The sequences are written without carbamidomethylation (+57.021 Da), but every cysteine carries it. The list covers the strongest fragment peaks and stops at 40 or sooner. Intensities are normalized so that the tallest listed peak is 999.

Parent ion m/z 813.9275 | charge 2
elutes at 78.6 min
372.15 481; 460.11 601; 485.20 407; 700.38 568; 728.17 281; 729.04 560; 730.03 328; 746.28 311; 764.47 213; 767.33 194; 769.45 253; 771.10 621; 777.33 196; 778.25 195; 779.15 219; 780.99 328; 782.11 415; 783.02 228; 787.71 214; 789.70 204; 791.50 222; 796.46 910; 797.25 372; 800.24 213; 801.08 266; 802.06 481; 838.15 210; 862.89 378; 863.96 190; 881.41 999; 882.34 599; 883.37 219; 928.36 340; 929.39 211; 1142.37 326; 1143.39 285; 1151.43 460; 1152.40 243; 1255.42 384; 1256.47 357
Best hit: GWMNSGLPWILPQK, low
Neutral mass: 1625.840 Da
Peak identities: 881.41 y7, 882.34 y7 isotope, 372.15 y3, 485.20 y4, 1255.42 b11, 1256.47 b11 isotope, 1142.37 b10, 746.28 b7, 1143.39 b10 isotope, 728.17 b7-H2O, 767.33 y6-NH3

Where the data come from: Enzymatic digestion was performed using trypsin. Ion dissociation was performed by CID. MS2 resolution: low (0.5 m/z tolerance).